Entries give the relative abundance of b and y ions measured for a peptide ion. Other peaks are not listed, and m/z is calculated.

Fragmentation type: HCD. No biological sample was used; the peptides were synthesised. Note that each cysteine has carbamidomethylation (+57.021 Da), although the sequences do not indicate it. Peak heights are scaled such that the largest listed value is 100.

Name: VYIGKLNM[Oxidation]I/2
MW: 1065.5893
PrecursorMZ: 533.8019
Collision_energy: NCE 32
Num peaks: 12
132.102 3 y1
263.139 70 b2
279.137 10 y2
376.223 2 b3
393.180 15 y3
402.736 2 y7 2+
506.264 8 y4
634.359 10 y5
691.381 84 y6
804.465 100 y7
935.502 1 b8
967.528 21 y8

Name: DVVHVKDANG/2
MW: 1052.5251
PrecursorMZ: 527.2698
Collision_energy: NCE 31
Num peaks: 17
190.082 21 y2
215.103 100 b2
314.171 10 b3
370.688 92 y7 2+
420.222 87 y8 2+
432.732 21 b8 2+
451.230 36 b4
469.756 10 y9 2+
489.754 26 b9 2+
504.241 33 y5
550.298 31 b5
603.310 54 y6
678.393 5 b6
740.369 79 y7
793.420 13 b7
839.437 26 y8
864.457 41 b8

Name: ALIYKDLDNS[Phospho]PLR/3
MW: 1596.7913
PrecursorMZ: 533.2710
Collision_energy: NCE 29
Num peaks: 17
175.119 20 y1
185.128 67 b2
193.132 4 y3 2+
298.213 9 b3
385.256 48 y3
523.779 17 b9 2+
552.254 9 y4
569.269 60 y9 2+
650.800 100 y10 2+
666.297 22 y5
704.398 3 b6
707.342 96 y11 2+
763.884 7 y12 2+
781.324 20 y6
894.408 16 y7
1009.435 51 y8
1137.530 18 y9

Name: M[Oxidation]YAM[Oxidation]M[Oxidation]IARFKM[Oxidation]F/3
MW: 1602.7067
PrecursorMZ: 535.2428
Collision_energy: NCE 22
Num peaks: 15
166.086 6 y1
311.106 15 b2
313.122 5 y2
372.697 2 y5 2+
382.143 6 b3
408.215 5 y6 2+
464.757 3 y7 2+
538.275 7 y8 2+
588.285 1 y4
611.793 27 y9 2+
646.303 10 b10 2+
647.311 100 y10 2+
719.821 1 b11 2+
728.843 26 y11 2+
815.423 2 y6

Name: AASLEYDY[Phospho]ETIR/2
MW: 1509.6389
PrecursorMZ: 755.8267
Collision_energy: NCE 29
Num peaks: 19
143.081 8 b2
175.119 9 y1
230.114 21 b3
288.203 4 y2
343.198 5 b4
389.251 5 y3
438.679 4 y6 2+
472.240 5 b5
518.293 5 y4
520.210 6 y7 2+
584.732 2 y8 2+
641.274 4 y9 2+
684.790 3 y10 2+
761.323 18 y5
876.350 36 y6
1039.413 100 y7
1168.456 43 y8
1281.540 9 y9
1368.572 9 y10

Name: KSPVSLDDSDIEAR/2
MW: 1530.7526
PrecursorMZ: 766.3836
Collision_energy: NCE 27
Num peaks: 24
175.119 4 y1
216.134 9 b2
246.156 18 y2
375.199 2 y3
412.255 5 b4
488.283 15 y4
499.287 2 b5
560.759 2 y10 2+
612.372 3 b6
658.820 100 y12 2+
690.342 10 y6
702.336 41 y13 2+
727.398 5 b7
805.369 12 y7
842.425 6 b8
920.396 22 y8
1033.480 14 y9
1044.484 21 b10
1120.512 41 y10
1157.568 2 b11
1219.580 6 y11
1286.611 8 b12
1316.633 30 y12
1403.665 12 y13

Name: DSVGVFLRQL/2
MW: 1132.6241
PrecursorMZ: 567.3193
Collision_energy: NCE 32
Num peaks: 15
132.102 2 y1
203.066 14 b2
260.160 2 y2
302.135 5 b3
338.711 2 y5 2+
359.156 20 b4
416.262 12 y3
458.225 3 b5
529.346 17 y4
676.414 72 y5
775.482 18 y6
832.504 100 y7
874.478 4 b8
931.572 9 y8
1002.537 1 b9

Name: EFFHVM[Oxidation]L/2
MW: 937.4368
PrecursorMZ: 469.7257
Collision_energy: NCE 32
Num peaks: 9
132.102 100 y1
277.118 8 b2
279.137 36 y2
378.206 32 y3
561.246 24 b4
660.314 20 b5
662.333 76 y5
807.349 8 b6
809.401 12 y6

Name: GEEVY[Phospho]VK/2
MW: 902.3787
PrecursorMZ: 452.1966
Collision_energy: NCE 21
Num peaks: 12
147.113 5 y1
187.071 90 b2
246.181 8 y2
316.114 23 b3
359.165 11 y5 2+
415.182 6 b4
423.686 2 y6 2+
489.211 43 y3
588.279 61 y4
658.212 2 b5
717.322 100 y5
757.280 1 b6

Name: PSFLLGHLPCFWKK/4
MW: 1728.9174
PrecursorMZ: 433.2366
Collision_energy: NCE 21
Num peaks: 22
147.113 5 y1
185.092 17 b2
332.160 11 b3
372.532 39 y8 3+
376.708 56 b7 2+
391.539 16 y9 3+
429.234 28 y10 3+
445.245 35 b4
461.287 26 y3
466.929 12 y11 3+
489.765 38 y7 2+
515.951 40 y12 3+
544.962 58 y13 3+
558.295 21 y8 2+
561.792 16 b10 2+
586.805 74 y9 2+
608.355 16 y4
615.350 10 b6
643.347 72 y10 2+
699.889 100 y11 2+
752.409 24 b7
865.439 18 y6

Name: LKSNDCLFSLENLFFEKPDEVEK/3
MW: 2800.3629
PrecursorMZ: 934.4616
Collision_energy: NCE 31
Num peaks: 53
147.113 23 y1
242.186 28 b2
276.155 20 y2
329.218 8 b3
375.224 13 y3
416.205 2 b7 2+
422.724 4 y7 2+
443.261 5 b4
487.245 2 y8 2+
504.266 17 y4
533.255 4 b9 2+
558.288 17 b5
560.780 9 y9 2+
589.797 2 b10 2+
619.293 5 y5
634.314 15 y10 2+
654.319 4 b11 2+
690.856 3 y11 2+
711.340 10 b12 2+
716.346 100 y6
718.319 15 b6
747.877 4 y12 2+
767.882 7 b13 2+
812.399 4 y13 2+
831.403 13 b7
844.441 35 y7
912.457 8 y15 2+
973.484 25 y8
978.471 15 b8
979.472 10 b16 2+
985.991 6 y16 2+
1042.533 4 y17 2+
1043.519 2 b17 2+
1065.503 16 b9
1120.552 49 y9
1122.548 13 y18 2+
1149.559 2 b19 2+
1178.587 9 b10
1180.062 2 y19 2+
1214.080 1 b20 2+
1237.083 2 y20 2+
1263.615 2 b21 2+
1267.620 39 y10
1280.599 9 y21 2+
1307.630 8 b11
1380.705 8 y11
1421.673 12 b12
1494.747 7 y12
1534.757 6 b13
1623.790 7 y13
1681.825 2 b14
1736.874 2 y14
1823.906 3 y15